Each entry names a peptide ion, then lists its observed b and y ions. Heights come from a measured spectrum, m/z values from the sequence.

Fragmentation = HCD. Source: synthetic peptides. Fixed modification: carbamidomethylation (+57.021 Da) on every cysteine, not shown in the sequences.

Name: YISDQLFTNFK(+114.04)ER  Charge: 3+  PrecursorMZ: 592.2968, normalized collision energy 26
moz=175.119 | relInt=400 | label=y1,
moz=277.155 | relInt=2900 | label=b2,
moz=304.162 | relInt=800 | label=y2,
moz=364.187 | relInt=300 | label=b3,
moz=404.209 | relInt=500 | label=y5(2+),
moz=454.733 | relInt=600 | label=y6(2+),
moz=528.267 | relInt=600 | label=y7(2+),
moz=546.299 | relInt=1600 | label=y3,
moz=584.809 | relInt=300 | label=y8(2+),
moz=607.272 | relInt=700 | label=b5,
moz=648.838 | relInt=800 | label=y9(2+),
moz=693.368 | relInt=1700 | label=y4,
moz=706.352 | relInt=600 | label=y10(2+),
moz=720.356 | relInt=1100 | label=b6,
moz=749.868 | relInt=10000 | label=y11(2+),
moz=806.410 | relInt=1200 | label=y12(2+),
moz=807.411 | relInt=2600 | label=y5,
moz=867.425 | relInt=200 | label=b7,
moz=908.458 | relInt=4500 | label=y6,
moz=1055.527 | relInt=3501 | label=y7,
moz=1168.611 | relInt=800 | label=y8

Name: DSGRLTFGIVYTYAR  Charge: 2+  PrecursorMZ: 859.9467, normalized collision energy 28
moz=175.119 | relInt=1000 | label=y1,
moz=416.189 | relInt=600 | label=b4,
moz=510.267 | relInt=200 | label=y4,
moz=523.785 | relInt=100 | label=b10(2+),
moz=673.330 | relInt=200 | label=y5,
moz=758.917 | relInt=200 | label=y13(2+),
moz=772.399 | relInt=300 | label=y6,
moz=777.389 | relInt=100 | label=b7,
moz=802.433 | relInt=10000 | label=y14(2+),
moz=834.410 | relInt=100 | label=b8,
moz=885.483 | relInt=100 | label=y7,
moz=942.504 | relInt=400 | label=y8,
moz=947.495 | relInt=300 | label=b9,
moz=1046.563 | relInt=300 | label=b10,
moz=1089.573 | relInt=400 | label=y9,
moz=1190.620 | relInt=500 | label=y10,
moz=1209.626 | relInt=100 | label=b11,
moz=1303.704 | relInt=400 | label=y11,
moz=1310.674 | relInt=200 | label=b12,
moz=1544.774 | relInt=200 | label=b14

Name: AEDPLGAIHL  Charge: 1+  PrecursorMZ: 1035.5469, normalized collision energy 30
moz=201.087 | relInt=100 | label=b2,
moz=269.161 | relInt=10000 | label=y2,
moz=316.114 | relInt=700 | label=b3,
moz=382.245 | relInt=2500 | label=y3,
moz=413.167 | relInt=400 | label=b4,
moz=453.282 | relInt=800 | label=y4,
moz=510.303 | relInt=2300 | label=y5,
moz=526.251 | relInt=300 | label=b5,
moz=583.272 | relInt=1100 | label=b6,
moz=623.388 | relInt=300 | label=y6,
moz=654.309 | relInt=5801 | label=b7,
moz=720.440 | relInt=6802 | label=y7,
moz=767.393 | relInt=2800 | label=b8,
moz=835.467 | relInt=700 | label=y8,
moz=904.452 | relInt=2200 | label=b9

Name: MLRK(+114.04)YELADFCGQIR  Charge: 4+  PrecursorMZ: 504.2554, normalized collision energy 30
moz=175.119 | relInt=1200 | label=y1,
moz=201.120 | relInt=300 | label=b3(2+),
moz=245.132 | relInt=200 | label=b2,
moz=288.203 | relInt=1500 | label=y2,
moz=317.160 | relInt=700 | label=y5(2+),
moz=390.695 | relInt=200 | label=y6(2+),
moz=401.233 | relInt=200 | label=b3,
moz=412.213 | relInt=100 | label=b9(3+),
moz=416.262 | relInt=900 | label=y3,
moz=468.242 | relInt=600 | label=b6(2+),
moz=473.283 | relInt=10000 | label=y4,
moz=524.784 | relInt=1100 | label=b7(2+),
moz=560.303 | relInt=1100 | label=b8(2+),
moz=617.816 | relInt=3999 | label=b9(2+),
moz=633.314 | relInt=2900 | label=y5,
moz=643.371 | relInt=200 | label=b4,
moz=691.350 | relInt=1000 | label=b10(2+),
moz=780.382 | relInt=300 | label=y6,
moz=806.434 | relInt=400 | label=b5,
moz=935.477 | relInt=700 | label=b6,
moz=1048.561 | relInt=300 | label=b7,
moz=1119.598 | relInt=300 | label=b8,
moz=1234.625 | relInt=200 | label=b9

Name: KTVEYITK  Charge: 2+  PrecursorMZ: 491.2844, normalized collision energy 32
moz=147.113 | relInt=3096 | label=y1,
moz=230.150 | relInt=2144 | label=b2,
moz=248.160 | relInt=5477 | label=y2,
moz=361.245 | relInt=2262 | label=y3,
moz=458.261 | relInt=476 | label=b4,
moz=524.308 | relInt=2500 | label=y4,
moz=621.324 | relInt=1786 | label=b5,
moz=653.350 | relInt=2738 | label=y5,
moz=734.408 | relInt=1548 | label=b6,
moz=752.419 | relInt=6192 | label=y6,
moz=835.456 | relInt=1429 | label=b7,
moz=853.467 | relInt=10000 | label=y7

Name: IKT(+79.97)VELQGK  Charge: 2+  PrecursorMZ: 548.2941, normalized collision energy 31
moz=147.113 | relInt=1200 | label=y1,
moz=204.134 | relInt=4500 | label=y2,
moz=242.186 | relInt=10000 | label=b2,
moz=332.193 | relInt=2700 | label=y3,
moz=423.200 | relInt=700 | label=b3,
moz=445.277 | relInt=3601 | label=y4,
moz=446.731 | relInt=100 | label=b7(2+),
moz=491.752 | relInt=8301 | label=y8(2+),
moz=574.320 | relInt=4900 | label=y5,
moz=651.311 | relInt=600 | label=b5,
moz=673.388 | relInt=7900 | label=y6,
moz=764.395 | relInt=300 | label=b6,
moz=854.402 | relInt=2900 | label=y7,
moz=892.454 | relInt=300 | label=b7,
moz=982.497 | relInt=700 | label=y8

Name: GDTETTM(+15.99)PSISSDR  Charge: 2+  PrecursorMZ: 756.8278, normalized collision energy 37
moz=173.056 | relInt=300 | label=b2,
moz=175.119 | relInt=2200 | label=y1,
moz=274.103 | relInt=1000 | label=b3,
moz=290.146 | relInt=200 | label=y2,
moz=377.178 | relInt=400 | label=y3,
moz=381.193 | relInt=200 | label=y7(2+),
moz=454.711 | relInt=200 | label=y8(2+),
moz=464.210 | relInt=1600 | label=y4,
moz=577.294 | relInt=600 | label=y5,
moz=664.326 | relInt=600 | label=y6,
moz=761.379 | relInt=10000 | label=y7,
moz=908.414 | relInt=800 | label=y8,
moz=1009.462 | relInt=600 | label=y9,
moz=1110.510 | relInt=500 | label=y10

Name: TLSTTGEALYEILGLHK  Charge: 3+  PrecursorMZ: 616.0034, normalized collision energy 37
moz=147.113 | relInt=1200 | label=y1,
moz=215.139 | relInt=6401 | label=b2,
moz=284.172 | relInt=7998 | label=y2,
moz=302.171 | relInt=800 | label=b3,
moz=397.256 | relInt=1600 | label=y3,
moz=454.277 | relInt=7402 | label=y4,
moz=486.779 | relInt=300 | label=y8(2+),
moz=543.321 | relInt=200 | label=y9(2+),
moz=567.361 | relInt=6699 | label=y5,
moz=578.840 | relInt=300 | label=y10(2+),
moz=671.872 | relInt=200 | label=y12(2+),
moz=680.445 | relInt=4099 | label=y6,
moz=761.368 | relInt=300 | label=b8,
moz=809.488 | relInt=5298 | label=y7,
moz=972.551 | relInt=10000 | label=y8,
moz=1085.635 | relInt=3899 | label=y9,
moz=1156.672 | relInt=3401 | label=y10,
moz=1285.715 | relInt=700 | label=y11,
moz=1342.737 | relInt=1200 | label=y12,
moz=1443.784 | relInt=300 | label=y13

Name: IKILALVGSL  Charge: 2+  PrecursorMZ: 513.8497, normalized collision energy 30
moz=132.102 | relInt=10000 | label=y1,
moz=219.134 | relInt=8999 | label=y2,
moz=242.186 | relInt=3301 | label=b2,
moz=276.155 | relInt=5298 | label=y3,
moz=355.270 | relInt=3799 | label=b3,
moz=375.224 | relInt=3301 | label=y4,
moz=404.786 | relInt=400 | label=b8(2+),
moz=448.302 | relInt=500 | label=b9(2+),
moz=468.354 | relInt=2100 | label=b4,
moz=488.308 | relInt=1600 | label=y5,
moz=539.392 | relInt=3899 | label=b5,
moz=559.345 | relInt=1200 | label=y6,
moz=652.476 | relInt=6401 | label=b6,
moz=751.544 | relInt=5801 | label=b7,
moz=808.565 | relInt=3101 | label=b8,
moz=895.598 | relInt=2800 | label=b9,
moz=913.608 | relInt=800 | label=y9

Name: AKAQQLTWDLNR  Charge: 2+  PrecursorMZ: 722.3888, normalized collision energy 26
moz=175.119 | relInt=1100 | label=y1,
moz=200.139 | relInt=4800 | label=b2,
moz=271.176 | relInt=1300 | label=b3,
moz=289.162 | relInt=400 | label=y2,
moz=399.235 | relInt=1300 | label=b4,
moz=402.246 | relInt=4199 | label=y3,
moz=517.273 | relInt=2200 | label=y4,
moz=527.294 | relInt=1400 | label=b5,
moz=622.823 | relInt=300 | label=y10(2+),
moz=640.378 | relInt=2000 | label=b6,
moz=686.870 | relInt=3301 | label=y11(2+),
moz=703.352 | relInt=3799 | label=y5,
moz=741.425 | relInt=1000 | label=b7,
moz=804.400 | relInt=7798 | label=y6,
moz=917.484 | relInt=6401 | label=y7,
moz=927.505 | relInt=1100 | label=b8,
moz=1042.532 | relInt=2500 | label=b9,
moz=1045.542 | relInt=5498 | label=y8,
moz=1155.616 | relInt=300 | label=b10,
moz=1173.601 | relInt=3899 | label=y9,
moz=1244.638 | relInt=10000 | label=y10

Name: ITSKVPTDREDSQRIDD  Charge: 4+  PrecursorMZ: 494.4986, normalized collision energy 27
moz=134.045 | relInt=200 | label=y1,
moz=215.139 | relInt=600 | label=b2,
moz=482.887 | relInt=1000 | label=y12(3+),
moz=529.334 | relInt=200 | label=b5,
moz=538.613 | relInt=200 | label=b14(3+),
moz=558.608 | relInt=600 | label=y14(3+),
moz=567.263 | relInt=200 | label=y9(2+),
moz=587.618 | relInt=2200 | label=y15(3+),
moz=614.650 | relInt=300 | label=b16(3+),
moz=621.301 | relInt=10000 | label=y16(3+),
moz=624.776 | relInt=300 | label=y10(2+),
moz=675.300 | relInt=500 | label=y11(2+),
moz=723.826 | relInt=6401 | label=y12(2+),
moz=733.348 | relInt=200 | label=y6,
moz=773.361 | relInt=1700 | label=y13(2+),
moz=837.408 | relInt=300 | label=y14(2+)